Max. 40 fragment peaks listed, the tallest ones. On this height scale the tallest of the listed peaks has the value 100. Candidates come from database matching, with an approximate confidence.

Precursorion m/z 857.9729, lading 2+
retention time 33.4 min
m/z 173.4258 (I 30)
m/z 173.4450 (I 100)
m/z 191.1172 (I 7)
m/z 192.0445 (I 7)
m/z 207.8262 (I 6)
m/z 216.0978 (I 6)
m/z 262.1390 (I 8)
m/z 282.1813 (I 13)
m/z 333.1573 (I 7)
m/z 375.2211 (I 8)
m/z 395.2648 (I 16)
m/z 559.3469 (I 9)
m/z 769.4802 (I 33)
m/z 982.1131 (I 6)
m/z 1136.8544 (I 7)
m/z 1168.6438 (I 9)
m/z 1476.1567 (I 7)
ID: FANTLNGEVPIAIIDK
P(correct): 0.90
PTMs: none; Chemical formula: C78H127N19O24; Calculated mass: 1713.9301 Da; Protein's organism: Clostridioides difficile; Precursor neutral mass: 1713.931 Da; Residues whose order the peaks leave open: F1-N3, T4-L5, N6-V9, P10-I11, A12-I13, D15-K16
Fragment annotation: a2 = 191.1172 | y2 = 262.1390 | int. PIA = 282.1813 | b3 = 333.1573 | y3 = 375.2211 | int. PIAI = 395.2648 | y5 = 559.3469 | y7 = 769.4802 | y11 = 1168.6438

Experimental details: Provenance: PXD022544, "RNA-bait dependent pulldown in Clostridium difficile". Sample origin: Clostridioides difficile 630. Recorded for this sample: strain: 630; material: cell lysate; extract: RNA-bait pull-down eluate (streptavidin beads). Digested with trypsin. The instrument was Orbitrap Fusion, and the fragmentation method was HCD.